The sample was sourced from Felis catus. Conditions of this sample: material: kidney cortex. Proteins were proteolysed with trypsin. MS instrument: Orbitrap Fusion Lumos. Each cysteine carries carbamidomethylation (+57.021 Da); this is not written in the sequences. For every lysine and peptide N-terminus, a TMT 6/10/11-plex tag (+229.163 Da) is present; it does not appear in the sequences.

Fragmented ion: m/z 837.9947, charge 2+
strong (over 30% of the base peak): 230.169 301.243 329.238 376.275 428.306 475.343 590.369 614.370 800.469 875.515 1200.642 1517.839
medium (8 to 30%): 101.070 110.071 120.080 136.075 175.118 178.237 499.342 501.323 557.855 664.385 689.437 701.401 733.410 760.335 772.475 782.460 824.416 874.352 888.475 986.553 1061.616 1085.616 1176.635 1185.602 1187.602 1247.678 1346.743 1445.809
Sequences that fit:
1) VVADSVWVDVK - very high
Backbone bonds with an ion: 10 of 10
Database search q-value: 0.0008
Observed mass: 1673.975 Da
Peptide ends: one end was not made by the enzyme
Order taken from the database: none
Interpreted peaks: [(230.169, "intact tag"), (301.243, "a1"), (329.238, "b1"), (376.275, "y1"), (428.306, "b2"), (475.343, "y2"), (499.342, "b3"), (590.369, "y3"), (614.370, "b4"), (689.437, "y4"), (701.401, "b5"), (772.475, "a6"), (782.460, "b6-H2O"), (800.469, "b6"), (875.515, "y5"), (986.553, "b7"), (1061.616, "y7"), (1085.616, "b8"), (1176.635, "y8"), (1200.642, "b9"), (1247.678, "y9"), (1346.743, "y10")]